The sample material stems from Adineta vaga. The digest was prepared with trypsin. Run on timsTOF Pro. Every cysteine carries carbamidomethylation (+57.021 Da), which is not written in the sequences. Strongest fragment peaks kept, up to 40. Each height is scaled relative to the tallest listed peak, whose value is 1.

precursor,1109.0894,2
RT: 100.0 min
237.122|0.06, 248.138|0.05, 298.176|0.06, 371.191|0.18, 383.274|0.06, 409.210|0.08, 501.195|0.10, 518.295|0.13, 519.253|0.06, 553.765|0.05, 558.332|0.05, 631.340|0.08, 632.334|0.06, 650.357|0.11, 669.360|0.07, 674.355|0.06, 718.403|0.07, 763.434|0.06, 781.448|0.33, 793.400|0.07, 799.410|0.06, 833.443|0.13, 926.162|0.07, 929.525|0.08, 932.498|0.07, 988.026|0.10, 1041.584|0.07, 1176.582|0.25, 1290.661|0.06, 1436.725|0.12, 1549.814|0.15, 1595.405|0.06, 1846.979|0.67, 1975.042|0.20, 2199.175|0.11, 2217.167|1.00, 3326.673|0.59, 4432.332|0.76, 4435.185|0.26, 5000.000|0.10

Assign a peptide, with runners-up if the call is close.
ELQPSIIFIDEVDSLLTER, 99%

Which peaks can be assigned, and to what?
298.176	PSI internal
371.191	b3
518.295	y4
558.332	PSIIF internal
650.357	b6-H2O
718.403	y6
763.434	b7-H2O
781.448	b7
833.443	y7
932.498	y8
988.026	y17²⁺
1041.584	b9
1176.582	y10
1436.725	y12
1549.814	y13
1846.979	y16
1975.042	y17
2217.167	parent

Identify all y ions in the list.
y4, y6, y7, y8, y10, y12, y13, y16 and y17.

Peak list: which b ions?
b3, b7 and b9.